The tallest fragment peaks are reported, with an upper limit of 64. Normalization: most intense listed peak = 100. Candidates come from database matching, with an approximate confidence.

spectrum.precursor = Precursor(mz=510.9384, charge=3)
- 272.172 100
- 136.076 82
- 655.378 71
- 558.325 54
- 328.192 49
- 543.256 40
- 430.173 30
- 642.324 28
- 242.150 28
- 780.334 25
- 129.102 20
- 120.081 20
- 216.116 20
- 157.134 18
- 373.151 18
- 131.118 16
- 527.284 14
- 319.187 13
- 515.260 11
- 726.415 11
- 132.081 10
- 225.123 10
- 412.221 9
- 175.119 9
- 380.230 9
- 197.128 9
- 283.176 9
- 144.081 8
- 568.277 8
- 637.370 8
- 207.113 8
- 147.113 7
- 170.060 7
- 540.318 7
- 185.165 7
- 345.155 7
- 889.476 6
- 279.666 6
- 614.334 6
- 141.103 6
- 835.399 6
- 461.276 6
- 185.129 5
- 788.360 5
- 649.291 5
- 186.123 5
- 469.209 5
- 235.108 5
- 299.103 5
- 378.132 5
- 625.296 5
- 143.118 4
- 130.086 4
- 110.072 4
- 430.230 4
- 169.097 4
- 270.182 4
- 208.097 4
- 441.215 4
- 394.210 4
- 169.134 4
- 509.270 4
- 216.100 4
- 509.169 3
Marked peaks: 147.113 (y1), 461.276 (y4), 558.325 (y5), 279.666 (y5^2), 655.378 (y6), 328.192 (y6^2), 726.415 (y7), 889.476 (y8), 373.151 (b2), 430.173 (b3), 543.256 (b4), 642.324 (b5), 129.102 (y1-18), 130.086 (y1-17), 540.318 (y5-18), 637.370 (y6-18), 319.187 (y6-18^2), 216.116 (a1), 345.155 (a2), 515.260 (a4), 614.334 (a5), 141.103 (int. AP-28), 169.097 (int. AP), 186.123 (int. GK), 207.113 (int. YA-28), 235.108 (int. YA), 270.182 (int. GLV), 283.176 (int. PGK), 380.230 (int. PPGK), 412.221 (int. PGKE), 509.270 (int. PPGKE), 136.076 (imm(Y))
Peptide matches:
1. (cam)-WEGLVYAPPGKEK	moderate, 70%
2. something else	very low, 30%
Precursor neutral mass: 1529.793 Da

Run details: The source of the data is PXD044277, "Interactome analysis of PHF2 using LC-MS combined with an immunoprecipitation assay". Source species: Homo sapiens. The sample: strain: HepG2; material: cells; genotype: overexpression of Flag/SBP-tagged PHF2; extract: anti-Flag affinity pull-down; treatment: bait: Flag/SBP-PHF2. The protease here was trypsin. Instrument = Q Exactive; fragmentation = HCD.